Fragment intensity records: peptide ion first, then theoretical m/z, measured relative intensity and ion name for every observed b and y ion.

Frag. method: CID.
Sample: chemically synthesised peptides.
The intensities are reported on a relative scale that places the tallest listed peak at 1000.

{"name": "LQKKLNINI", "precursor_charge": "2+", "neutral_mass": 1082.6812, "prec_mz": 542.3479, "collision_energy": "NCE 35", "mz": [242.150, 246.145, 306.216, 359.229, 363.237, 370.245, 419.779, 421.777, 473.272, 476.801, 485.806, 498.340, 586.356, 611.424, 714.451, 725.467, 838.551, 842.546, 952.594, 970.604], "height": [342, 204, 2, 48, 13, 41, 229, 49, 46, 570, 1000, 72, 32, 150, 268, 153, 388, 754, 29, 24], "label": ["b2+", "y2+", "b5++", "y3+", "b6++", "b3+", "b7++", "y7++", "y4+", "b8++", "y8++", "b4+", "y5+", "b5+", "y6+", "b6+", "b7+", "y7+", "b8+", "y8+"]}

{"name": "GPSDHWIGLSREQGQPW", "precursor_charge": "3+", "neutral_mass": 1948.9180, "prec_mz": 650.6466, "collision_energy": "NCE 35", "mz": [205.097, 302.150, 340.643, 357.140, 397.185, 430.208, 482.238, 487.230, 494.199, 494.236, 525.754, 550.778, 579.289, 603.804, 615.289, 635.831, 668.326, 680.279, 728.870, 732.355, 744.331, 760.866, 793.363, 797.400, 824.895, 850.384, 873.421, 898.429, 900.432, 963.468, 987.464, 1050.500, 1100.548, 1157.570, 1206.601], "height": [5, 152, 1, 1, 1, 2, 5, 4, 3, 3, 3, 13, 3, 6, 5, 7, 8, 1, 5, 39, 3, 13, 3, 2, 1000, 1, 16, 1, 2, 1, 2, 1, 1, 1, 1], "label": ["y1+", "y2+", "b6++", "b4+", "b7++", "y3+", "b9++", "y4+", "b5+", "y8++", "b10++", "y9++", "y10++", "b11++", "y5+", "y11++", "b12++", "b6+", "y12++", "b13++", "y6+", "b14++", "b7+", "y13++", "b15++", "b8+", "b16++", "y15++", "y7+", "b9+", "y8+", "b10+", "y9+", "y10+", "b11+"]}

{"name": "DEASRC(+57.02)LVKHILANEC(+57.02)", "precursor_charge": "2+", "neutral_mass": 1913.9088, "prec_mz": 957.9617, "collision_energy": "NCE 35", "mz": [308.091, 316.114, 403.146, 422.134, 466.219, 493.171, 530.266, 542.284, 559.247, 598.796, 598.826, 606.255, 655.338, 711.880, 719.278, 719.339, 747.398, 800.408, 804.420, 832.362, 835.927, 856.398, 868.941, 900.448, 931.430, 984.493, 1059.525, 1083.562, 1196.584, 1196.646, 1309.668, 1356.676, 1422.752, 1493.789, 1512.777, 1599.809, 1607.832, 1670.847, 1736.875], "height": [19, 10, 7, 68, 2, 68, 7, 13, 63, 18, 18, 167, 96, 246, 166, 166, 257, 37, 238, 165, 402, 660, 850, 834, 771, 314, 1000, 85, 303, 303, 512, 40, 206, 83, 7, 6, 7, 1, 2], "label": ["y2+", "b3+", "b4+", "y3+", "b8++", "y4+", "b9++", "y9++", "b5+", "b10++", "y10++", "y5+", "b11++", "b12++", "b6+", "y6+", "b13++", "y13++", "b14++", "b7+", "y14++", "y7+", "b15++", "y15++", "b8+", "y8+", "b9+", "y9+", "b10+", "y10+", "b11+", "y11+", "b12+", "b13+", "y12+", "y13+", "b14+", "y14+", "b15+"]}

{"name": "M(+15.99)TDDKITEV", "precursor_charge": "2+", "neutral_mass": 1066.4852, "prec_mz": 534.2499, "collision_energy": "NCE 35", "mz": [247.129, 249.090, 295.181, 304.123, 348.177, 364.117, 410.208, 411.189, 461.261, 475.710, 479.144, 589.356, 607.239, 704.383, 720.323, 819.409, 821.371, 920.457, 950.414], "height": [84, 92, 2, 1, 114, 23, 11, 70, 207, 1000, 46, 29, 49, 54, 293, 206, 413, 22, 342], "label": ["y2+", "b2+", "y5++", "b5++", "y3+", "b3+", "y7++", "b7++", "y4+", "b8++", "b4+", "y5+", "b5+", "y6+", "b6+", "y7+", "b7+", "y8+", "b8+"]}

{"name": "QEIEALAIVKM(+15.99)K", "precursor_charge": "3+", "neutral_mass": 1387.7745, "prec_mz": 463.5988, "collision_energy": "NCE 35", "mz": [147.113, 211.625, 258.108, 261.159, 294.148, 317.701, 353.220, 371.193, 409.762, 422.243, 445.281, 509.802, 521.312, 548.324, 566.344, 571.272, 621.842, 630.865, 634.396, 684.356, 705.433, 755.393, 818.517, 868.477, 889.554, 967.546, 1095.641], "height": [5, 14, 37, 28, 18, 89, 185, 9, 385, 32, 630, 1000, 79, 52, 901, 29, 74, 62, 35, 16, 26, 22, 2, 5, 2, 3, 2], "label": ["y1+", "y3++", "b2+", "y4++", "y2+", "y5++", "y6++", "b3+", "y7++", "y3+", "y8++", "y9++", "y4+", "b10++", "y10++", "b5+", "b11++", "y11++", "y5+", "b6+", "y6+", "b7+", "y7+", "b8+", "y8+", "b9+", "b10+"]}

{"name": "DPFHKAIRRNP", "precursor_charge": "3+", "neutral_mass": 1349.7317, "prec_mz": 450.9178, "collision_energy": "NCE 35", "mz": [193.611, 213.087, 230.114, 249.111, 271.662, 313.158, 328.204, 348.677, 360.155, 363.722, 386.215, 427.770, 483.269, 496.299, 497.214, 561.320, 569.833, 618.341, 618.360, 625.309, 655.400, 696.346, 726.437, 809.430, 854.532, 965.532], "height": [1, 141, 12, 20, 14, 23, 41, 54, 77, 137, 98, 390, 20, 731, 681, 243, 1000, 230, 230, 35, 7, 9, 11, 2, 1, 4], "label": ["y3++", "b2+", "y2+", "b4++", "y4++", "b5++", "y5++", "b6++", "b3+", "y6++", "y3+", "y7++", "b8++", "y8++", "b4+", "b9++", "y9++", "b10++", "y10++", "b5+", "y5+", "b6+", "y6+", "b7+", "y7+", "b8+"]}

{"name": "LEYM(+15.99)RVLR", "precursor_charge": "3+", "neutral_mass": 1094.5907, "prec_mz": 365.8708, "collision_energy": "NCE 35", "mz": [175.119, 194.139, 243.134, 272.190, 288.203, 345.708, 355.171, 387.271, 404.705, 406.197, 427.239, 461.247, 491.761, 543.373, 553.233, 709.334, 808.402], "height": [9, 1, 189, 19, 48, 39, 22, 6, 4, 5, 1000, 4, 595, 3, 3, 1, 1], "label": ["y1+", "y3++", "b2+", "y4++", "y2+", "y5++", "b5++", "y3+", "b6++", "b3+", "y6++", "b7++", "y7++", "y4+", "b4+", "b5+", "b6+"]}

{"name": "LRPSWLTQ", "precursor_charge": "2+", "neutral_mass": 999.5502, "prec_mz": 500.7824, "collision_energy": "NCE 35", "mz": [147.076, 248.124, 270.192, 320.682, 361.208, 367.245, 377.224, 427.748, 444.240, 454.277, 547.287, 634.320, 640.357, 731.372, 753.441, 854.488, 887.473], "height": [97, 356, 520, 3, 146, 6, 23, 193, 25, 78, 76, 7, 281, 1000, 703, 724, 6], "label": ["y1+", "y2+", "b2+", "b5++", "y3+", "b3+", "b6++", "b7++", "y7++", "b4+", "y4+", "y5+", "b5+", "y6+", "b6+", "b7+", "y7+"]}

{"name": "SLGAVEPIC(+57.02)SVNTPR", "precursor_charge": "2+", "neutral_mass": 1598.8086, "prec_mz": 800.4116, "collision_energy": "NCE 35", "mz": [258.145, 272.172, 329.182, 373.219, 417.200, 428.250, 473.742, 487.262, 522.269, 557.293, 586.331, 586.790, 636.324, 654.346, 671.843, 673.363, 700.354, 756.896, 767.430, 833.393, 927.460, 946.477, 1014.492, 1043.530, 1113.561, 1172.573, 1227.604, 1271.641, 1328.651, 1342.678, 1399.700, 1425.704, 1512.784], "height": [17, 38, 46, 30, 5, 81, 3, 55, 86, 122, 62, 62, 26, 10, 19, 70, 110, 13, 47, 89, 38, 17, 20, 1000, 34, 485, 38, 104, 62, 3, 9, 1, 1], "label": ["b3+", "y2+", "b4+", "y3+", "y7++", "b5+", "y8++", "y4+", "y9++", "b6+", "y5+", "y10++", "y11++", "b7+", "y12++", "y6+", "y13++", "y14++", "b8+", "y7+", "b9+", "y8+", "b10+", "y9+", "b11+", "y10+", "b12+", "y11+", "b13+", "y12+", "y13+", "b14+", "y14+"]}

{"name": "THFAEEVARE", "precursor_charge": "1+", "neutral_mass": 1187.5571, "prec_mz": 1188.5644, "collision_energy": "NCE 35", "mz": [375.199, 386.182, 457.219, 474.267, 586.262, 603.310, 715.305, 732.352, 803.389, 814.373, 885.410, 950.458, 1041.511, 1087.517], "height": [20, 95, 76, 285, 145, 439, 430, 53, 164, 641, 501, 246, 1000, 161], "label": ["y3+", "b3+", "b4+", "y4+", "b5+", "y5+", "b6+", "y6+", "y7+", "b7+", "b8+", "y8+", "b9+", "y9+"]}

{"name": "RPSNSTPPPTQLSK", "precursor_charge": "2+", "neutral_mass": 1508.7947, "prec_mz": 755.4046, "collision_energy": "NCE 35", "mz": [234.145, 254.161, 341.193, 347.229, 370.688, 419.214, 434.250, 455.236, 475.287, 518.265, 528.290, 542.268, 576.335, 582.294, 585.312, 638.836, 643.316, 673.388, 677.354, 682.352, 740.369, 770.441, 837.421, 867.493, 934.474, 968.541, 1035.522, 1055.573, 1163.580, 1169.616, 1256.648, 1276.664, 1353.701, 1363.696], "height": [59, 68, 33, 134, 17, 51, 3, 37, 55, 58, 41, 67, 58, 186, 17, 175, 1000, 170, 12, 127, 122, 135, 72, 855, 39, 72, 188, 34, 360, 32, 42, 454, 65, 239], "label": ["y2+", "b2+", "b3+", "y3+", "b7++", "b8++", "y8++", "b4+", "y4+", "b10++", "y10++", "b5+", "y5+", "b11++", "y11++", "b12++", "b6+", "y6+", "y13++", "b13++", "b7+", "y7+", "b8+", "y8+", "b9+", "y9+", "b10+", "y10+", "b11+", "y11+", "y12+", "b12+", "y13+", "b13+"]}

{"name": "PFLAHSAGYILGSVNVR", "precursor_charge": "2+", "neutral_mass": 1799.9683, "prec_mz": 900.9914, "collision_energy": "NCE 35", "mz": [274.187, 358.213, 388.230, 391.203, 429.250, 429.264, 472.735, 487.299, 529.277, 539.306, 566.309, 574.331, 614.330, 618.341, 631.352, 653.341, 686.870, 707.380, 722.389, 724.378, 744.436, 778.931, 781.399, 813.936, 852.465, 857.520, 944.462, 1020.584, 1057.547, 1077.605, 1148.642, 1170.631, 1227.652, 1235.674, 1314.684, 1372.733, 1413.753, 1443.770, 1527.795, 1556.854, 1626.864], "height": [17, 189, 65, 7, 119, 119, 15, 130, 39, 105, 317, 115, 72, 70, 518, 272, 271, 58, 181, 282, 469, 374, 323, 87, 118, 640, 266, 261, 417, 785, 744, 380, 122, 1000, 84, 500, 74, 200, 32, 48, 108], "label": ["y2+", "b3+", "y3+", "b8++", "b4+", "y8++", "b9++", "y4+", "b10++", "y10++", "b5+", "y5+", "b12++", "y12++", "y6+", "b6+", "y13++", "b14++", "y14++", "b7+", "y7+", "y15++", "b8+", "b16++", "y16++", "y8+", "b9+", "y9+", "b10+", "y10+", "y11+", "b11+", "b12+", "y12+", "b13+", "y13+", "b14+", "y14+", "b15+", "y15+", "b16+"]}